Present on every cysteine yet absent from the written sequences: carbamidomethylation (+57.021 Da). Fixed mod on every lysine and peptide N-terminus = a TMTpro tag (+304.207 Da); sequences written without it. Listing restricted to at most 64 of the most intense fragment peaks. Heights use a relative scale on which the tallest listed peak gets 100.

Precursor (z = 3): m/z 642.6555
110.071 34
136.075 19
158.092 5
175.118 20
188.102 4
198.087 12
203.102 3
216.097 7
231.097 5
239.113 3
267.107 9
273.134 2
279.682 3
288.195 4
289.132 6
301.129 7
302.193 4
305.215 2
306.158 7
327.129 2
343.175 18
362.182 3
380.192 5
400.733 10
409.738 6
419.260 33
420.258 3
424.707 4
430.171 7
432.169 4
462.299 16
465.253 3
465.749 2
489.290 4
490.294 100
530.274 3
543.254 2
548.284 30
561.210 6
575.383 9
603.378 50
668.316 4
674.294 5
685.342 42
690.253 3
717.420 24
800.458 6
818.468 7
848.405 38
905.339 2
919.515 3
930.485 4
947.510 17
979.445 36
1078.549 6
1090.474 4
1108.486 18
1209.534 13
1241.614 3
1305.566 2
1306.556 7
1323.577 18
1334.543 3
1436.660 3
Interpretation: NAINTEMYHEIMR - 99%
PTMs: only the fixed ones; Elemental formula: C76[13C]7H133N21[15N]2O25S2; Mass error: -0.7 ppm; Share of listed intensity explained: 93%; Bonds covered: 11 of 12; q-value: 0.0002; Source protein: Enoyl-CoA delta isomerase 2 (ECI2, O75521); Protein's organism: Homo sapiens; Observed mass: 1924.945 Da; Residues the ladder does not order: E10-I11
Peak identities: 110.071 imm H | 136.075 imm Y | 158.092 y1-NH3 | 175.118 y1 | 188.102 internal NT-CO | 198.087 internal NT-H2O | 203.102 internal TE-CO | 216.097 internal NT | 231.097 internal TE | 239.113 internal HE-CO | 267.107 internal HE | 273.134 internal YH-CO | 289.132 y2-NH3 | 301.129 internal YH | 305.215 whole tag | 306.158 y2 | 343.175 y5++ | 362.182 internal HEI-H2O | 380.192 internal HEI | 419.260 b1 | 424.707 y6++ | 430.171 internal YHE | 432.169 internal MYH | 462.299 a2 | 490.294 b2 | 530.274 y4-H2O | 543.254 internal YHEI | 548.284 y4 | 561.210 internal EMYH | 575.383 a3 | 603.378 b3 | 668.316 y5-NH3 | 685.342 y5 | 717.420 b4 | 800.458 b5-H2O | 818.468 b5 | 848.405 y6 | 919.515 a6 | 930.485 b6-NH3 | 947.510 b6 | 979.445 y7 | 1078.549 b7 | 1090.474 y8-H2O | 1108.486 y8 | 1209.534 y9 | 1241.614 b8 | 1305.566 y10-H2O | 1306.556 y10-NH3 | 1323.577 y10 | 1436.660 y11

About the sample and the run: The sample derives from Homo sapiens. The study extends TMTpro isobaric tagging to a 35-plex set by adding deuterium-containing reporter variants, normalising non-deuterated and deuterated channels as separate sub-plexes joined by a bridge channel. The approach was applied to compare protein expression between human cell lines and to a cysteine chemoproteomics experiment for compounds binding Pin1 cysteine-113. The enzyme used for digestion was trypsin. Fragmentation method: HCD.